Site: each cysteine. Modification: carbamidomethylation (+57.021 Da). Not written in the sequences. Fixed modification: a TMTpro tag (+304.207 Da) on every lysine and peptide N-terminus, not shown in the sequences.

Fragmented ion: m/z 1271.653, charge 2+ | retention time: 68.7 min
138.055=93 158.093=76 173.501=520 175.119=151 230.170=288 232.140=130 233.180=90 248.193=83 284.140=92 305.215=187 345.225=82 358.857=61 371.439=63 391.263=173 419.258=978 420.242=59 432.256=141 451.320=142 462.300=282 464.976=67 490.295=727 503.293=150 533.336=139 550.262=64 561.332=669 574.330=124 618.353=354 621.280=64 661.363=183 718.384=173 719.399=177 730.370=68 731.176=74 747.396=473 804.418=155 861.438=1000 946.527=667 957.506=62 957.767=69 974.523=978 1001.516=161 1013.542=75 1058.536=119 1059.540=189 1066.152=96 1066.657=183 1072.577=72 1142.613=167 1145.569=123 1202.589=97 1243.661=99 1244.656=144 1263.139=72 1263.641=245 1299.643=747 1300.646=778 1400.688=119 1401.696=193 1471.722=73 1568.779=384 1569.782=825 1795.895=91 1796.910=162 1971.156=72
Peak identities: 158.093 [y1-17], 175.119 [y1], 232.140 [y2], 284.140 [int. PW], 305.215 [whole tag], 345.225 [y3], 391.263 [a1], 419.258 [b1], 432.256 [y4], 462.300 [a2], 490.295 [b2], 503.293 [y5], 533.336 [a3], 561.332 [b3], 574.330 [y6], 618.353 [b4], 661.363 [y7], 718.384 [y8], 719.399 [a5], 730.370 [b5-17], 747.396 [b5], 804.418 [b6], 861.438 [b7], 946.527 [a8], 974.523 [b8], 1001.516 [y10], 1058.536 [y11], 1142.613 [b10], 1145.569 [y12], 1202.589 [y13], 1243.661 [b11], 1244.656 [b11 13C], 1263.139 [precursor-17^2+], 1299.643 [y14], 1300.646 [y14 13C], 1400.688 [y15], 1401.696 [y15 13C], 1471.722 [y16], 1568.779 [y17], 1795.895 [y20], 1796.910 [y20 13C]
Proposed sequence: NAAGEGGLPATPGSGPWGSAASLGR 0.99
Modified residues: only the fixed ones
Elemental formula: C103[13C]7H173N31[15N]2O36
Calculated mass: 2541.2897 Da
Taxon: Rattus norvegicus

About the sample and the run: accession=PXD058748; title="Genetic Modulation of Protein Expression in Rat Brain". The sample was obtained from Rattus norvegicus. Recorded for this sample: material: whole brain. The digestion used trypsin. Spectra were recorded on Orbitrap Fusion using HCD fragmentation.